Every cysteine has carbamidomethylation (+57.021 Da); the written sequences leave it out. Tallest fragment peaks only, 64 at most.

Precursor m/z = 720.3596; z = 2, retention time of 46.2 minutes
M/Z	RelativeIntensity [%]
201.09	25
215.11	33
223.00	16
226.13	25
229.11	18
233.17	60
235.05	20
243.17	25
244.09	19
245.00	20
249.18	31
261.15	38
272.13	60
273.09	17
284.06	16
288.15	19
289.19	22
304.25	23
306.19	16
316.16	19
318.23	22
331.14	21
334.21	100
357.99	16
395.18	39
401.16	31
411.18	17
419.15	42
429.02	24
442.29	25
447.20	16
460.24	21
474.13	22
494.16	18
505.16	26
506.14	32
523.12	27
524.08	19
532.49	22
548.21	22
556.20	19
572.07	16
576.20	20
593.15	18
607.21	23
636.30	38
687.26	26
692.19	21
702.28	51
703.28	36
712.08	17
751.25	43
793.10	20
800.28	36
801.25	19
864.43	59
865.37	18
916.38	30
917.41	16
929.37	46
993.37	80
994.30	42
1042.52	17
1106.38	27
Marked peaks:
| m/z | ion |
|---|---|
| 395.18 | y(3) +M(+15.99)TK |
| 523.12 | y(4) +Q |
| 636.30 | y(5) +L |
| 751.25 | y(6) +D |
| 864.43 | y(7) +L |
| 993.37 | y(8) +E |
| 1106.38 | y(9) +I |
| 334.21 | b(3) +ADF |
| 447.20 | b(4) +I |
| 576.20 | b(5) +E |
| 505.16 | y(4)-H2O |
| 316.16 | b(3)-H2O |
| 429.02 | b(4)-H2O |
| 306.19 | a(3) |
| 419.15 | a(4) |
| 548.21 | a(5) |
| 865.37 | y(7) iso1 |
| 994.30 | y(8) iso1 |
Call: ADFIELDLQM(+15.99)TK [99%]
Modifications: oxidation on M10
Theoretical neutral mass: 1438.7014 Da
Bonds covered: 7 of 11
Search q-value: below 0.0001
Organism: Bacillus subtilis
Residues whose order the peaks leave open: A1-F3, M10-K12

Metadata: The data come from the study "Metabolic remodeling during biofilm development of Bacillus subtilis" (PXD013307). In terms of species, the sample is from Bacillus subtilis subsp. subtilis NCIB 3610 = ATCC 6051 = DSM 10. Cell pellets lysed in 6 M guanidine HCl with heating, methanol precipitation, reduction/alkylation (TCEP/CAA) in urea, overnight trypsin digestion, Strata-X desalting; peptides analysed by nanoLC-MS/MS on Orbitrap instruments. The sample: strain: NCIB 3610; material: pellicle biofilm cells; time: 28 h. The digesting enzyme was trypsin. Frag. method: HCD. Fragments were measured at unit resolution, so match them within 0.5 m/z.